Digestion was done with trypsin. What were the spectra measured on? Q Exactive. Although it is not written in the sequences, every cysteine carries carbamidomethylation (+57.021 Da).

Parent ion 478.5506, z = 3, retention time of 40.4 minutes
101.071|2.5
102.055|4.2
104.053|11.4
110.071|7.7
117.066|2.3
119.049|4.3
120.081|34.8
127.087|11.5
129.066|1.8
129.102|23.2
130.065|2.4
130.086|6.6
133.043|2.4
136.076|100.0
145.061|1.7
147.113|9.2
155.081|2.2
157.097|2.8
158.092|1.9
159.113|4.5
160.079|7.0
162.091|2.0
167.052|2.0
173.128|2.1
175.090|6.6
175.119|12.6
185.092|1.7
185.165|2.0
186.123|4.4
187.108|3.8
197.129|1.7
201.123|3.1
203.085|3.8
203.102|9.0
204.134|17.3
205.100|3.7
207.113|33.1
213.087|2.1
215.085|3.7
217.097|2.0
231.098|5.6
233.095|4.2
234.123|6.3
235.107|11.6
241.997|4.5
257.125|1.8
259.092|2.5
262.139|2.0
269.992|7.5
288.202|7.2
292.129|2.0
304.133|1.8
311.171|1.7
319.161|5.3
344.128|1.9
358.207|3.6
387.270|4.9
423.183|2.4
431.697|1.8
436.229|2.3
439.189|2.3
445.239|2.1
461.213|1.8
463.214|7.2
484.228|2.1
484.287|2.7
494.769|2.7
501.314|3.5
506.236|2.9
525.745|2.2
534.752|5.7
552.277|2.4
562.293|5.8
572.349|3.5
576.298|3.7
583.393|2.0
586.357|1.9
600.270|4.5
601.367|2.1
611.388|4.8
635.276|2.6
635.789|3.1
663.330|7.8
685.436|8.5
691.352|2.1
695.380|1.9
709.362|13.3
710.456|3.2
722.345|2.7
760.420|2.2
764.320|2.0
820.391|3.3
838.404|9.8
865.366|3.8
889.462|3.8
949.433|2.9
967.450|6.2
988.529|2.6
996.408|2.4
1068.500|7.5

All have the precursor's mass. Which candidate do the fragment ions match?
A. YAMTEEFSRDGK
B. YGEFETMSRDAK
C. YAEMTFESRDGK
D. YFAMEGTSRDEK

It is A, YAMTEEFSRDGK. Matched fragment ions of the b and y series: 13 for A, 2 for B, 8 for C and 3 for D.

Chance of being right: 99%
Assigned peaks:
136.076 → imm(Y)
120.081 → imm(F)
207.113 → a2
129.102 → y1-H2O
204.134 → y2
709.362 → y6
235.107 → b2
104.053 → imm(M)
838.404 → y7
147.113 → y1
203.102 → int. TE-CO
1068.500 → y9
130.086 → y1-NH3
175.090 → int. AM-CO
967.450 → y8
562.293 → y5
534.752 → y9++
231.098 → int. TE
319.161 → y3
600.270 → y10++
186.123 → y2-H2O
102.055 → imm(E)
233.095 → int. MT
187.108 → y2-NH3
203.085 → int. AM
215.085 → int. MT-H2O
205.100 → int. MT-CO
820.391 → y7-H2O
635.789 → y11++
949.433 → y8-H2O
506.236 → int. FSRD
259.092 → int. EE
525.745 → y9-H2O++
213.087 → int. TE-H2O
691.352 → y6-H2O
484.228 → y8++
217.097 → b2-H2O
304.133 → int. AMT
Probable second peptide in the scan: LREVLVYNSPGGK/3 at m/z 477.94, with y4 358.207, y5 445.239, b5 611.388, b6 710.456, y7 722.345